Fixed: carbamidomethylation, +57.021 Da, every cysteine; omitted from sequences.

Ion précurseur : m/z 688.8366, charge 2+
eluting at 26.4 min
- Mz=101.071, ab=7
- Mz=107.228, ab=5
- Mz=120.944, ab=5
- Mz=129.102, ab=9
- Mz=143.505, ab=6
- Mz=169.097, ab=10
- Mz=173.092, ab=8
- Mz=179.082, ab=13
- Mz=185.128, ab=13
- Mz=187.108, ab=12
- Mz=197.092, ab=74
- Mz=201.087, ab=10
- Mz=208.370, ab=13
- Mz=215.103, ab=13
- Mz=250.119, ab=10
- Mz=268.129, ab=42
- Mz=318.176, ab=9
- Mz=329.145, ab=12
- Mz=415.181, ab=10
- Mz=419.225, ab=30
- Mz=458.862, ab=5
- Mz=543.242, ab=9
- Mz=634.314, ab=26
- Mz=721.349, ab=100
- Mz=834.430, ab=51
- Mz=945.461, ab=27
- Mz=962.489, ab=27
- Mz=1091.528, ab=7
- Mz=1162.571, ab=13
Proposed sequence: (+42.01)-ATAEQISSQTGNK, 0.85
Calculated mass: 1375.6579 Da
Bonds covered: 8 of 12
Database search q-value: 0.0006
From protein: 2,4-dienoyl-CoA reductase [(3E)-enoyl-CoA-producing], mitochondrial (DECR1, Q16698)
Position in protein: 98-110
Residues the ladder does not order: A1-T2, S8-Q9, G11-K13
Explained peaks: Imm-Q at 101.071 | y1-H2O at 129.102 | int(TA) at 173.092 | a2 at 187.108 | b2-H2O at 197.092 | int(AE) at 201.087 | b2 at 215.103 | b3-H2O at 268.129 | y3 at 318.176 | int(AEQ) at 329.145 | b4 at 415.181 | y4 at 419.225 | b5 at 543.242 | y6 at 634.314 | y7 at 721.349 | y8 at 834.430 | y9-NH3 at 945.461 | y9 at 962.489 | y10 at 1091.528 | y11 at 1162.571

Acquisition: Taxonomy: Homo sapiens. The digestion used trypsin. Data acquired on Q Exactive HF.